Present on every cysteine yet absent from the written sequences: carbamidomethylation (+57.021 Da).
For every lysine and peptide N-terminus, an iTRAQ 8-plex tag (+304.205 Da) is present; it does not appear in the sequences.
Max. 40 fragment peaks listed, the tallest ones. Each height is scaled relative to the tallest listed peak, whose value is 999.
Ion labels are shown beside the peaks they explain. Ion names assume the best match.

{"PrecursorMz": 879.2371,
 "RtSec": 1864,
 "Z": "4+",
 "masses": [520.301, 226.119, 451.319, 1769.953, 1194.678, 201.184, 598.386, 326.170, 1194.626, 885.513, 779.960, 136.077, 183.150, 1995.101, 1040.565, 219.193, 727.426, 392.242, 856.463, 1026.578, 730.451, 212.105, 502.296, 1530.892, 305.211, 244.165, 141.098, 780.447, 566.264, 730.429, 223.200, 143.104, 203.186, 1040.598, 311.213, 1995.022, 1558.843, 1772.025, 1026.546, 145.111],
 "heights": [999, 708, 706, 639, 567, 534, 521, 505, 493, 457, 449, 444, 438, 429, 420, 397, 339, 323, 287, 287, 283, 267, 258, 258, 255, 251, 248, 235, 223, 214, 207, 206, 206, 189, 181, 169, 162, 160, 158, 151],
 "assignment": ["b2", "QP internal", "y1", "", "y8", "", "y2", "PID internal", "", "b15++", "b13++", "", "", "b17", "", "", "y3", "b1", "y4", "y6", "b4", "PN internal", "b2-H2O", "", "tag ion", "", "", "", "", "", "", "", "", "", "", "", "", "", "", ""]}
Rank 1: SQPIPGPRPVGPAPNPQPIDPAGLEEFK, probability 90%
Modifications: only the fixed ones
Error: -1.4 ppm
Bonds covered: 12 of 27
From protein: Plasmalemma vesicle associated protein (PLVAP, A0ABI8A7S7)
Taxon: Felis catus
Neutral mass: 3512.919 Da
Order not fixed by the main ion series: P3-I4, P5-A13, P14-N15, P16-Q17, P18-D20, P21-A22, G23-L24

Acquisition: The origin of the sample is Felis catus. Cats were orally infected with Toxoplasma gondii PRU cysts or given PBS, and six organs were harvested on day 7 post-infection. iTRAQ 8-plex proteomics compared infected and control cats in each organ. The sample: time: 7 days post-infection. Proteolysis was carried out with trypsin. The spectra were recorded on TripleTOF 5600.